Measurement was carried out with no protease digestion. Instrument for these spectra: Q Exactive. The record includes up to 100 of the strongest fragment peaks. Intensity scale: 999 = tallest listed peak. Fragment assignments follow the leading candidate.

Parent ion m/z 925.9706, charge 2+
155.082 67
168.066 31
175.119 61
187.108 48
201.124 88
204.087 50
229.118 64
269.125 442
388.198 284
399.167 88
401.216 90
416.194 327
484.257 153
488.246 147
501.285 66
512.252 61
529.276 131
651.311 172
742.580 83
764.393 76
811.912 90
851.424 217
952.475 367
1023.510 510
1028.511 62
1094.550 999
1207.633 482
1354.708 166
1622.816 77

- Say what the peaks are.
  m/z 155.082: int. PG
m/z 175.119: y1
m/z 201.124: a2
m/z 229.118: b2
m/z 269.125: int. PGN
m/z 401.216: y3
m/z 416.194: int. PGNF
m/z 488.246: y4
m/z 529.276: int. PGNFI
m/z 651.311: y5
m/z 764.393: y6
m/z 811.912: y15^2
m/z 851.424: y7
m/z 952.475: y8
m/z 1023.510: y9
m/z 1094.550: y10
m/z 1207.633: y11
m/z 1354.708: y12
m/z 1622.816: y15

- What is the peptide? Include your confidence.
  VEPGNFIAATSLYSPER (0.99)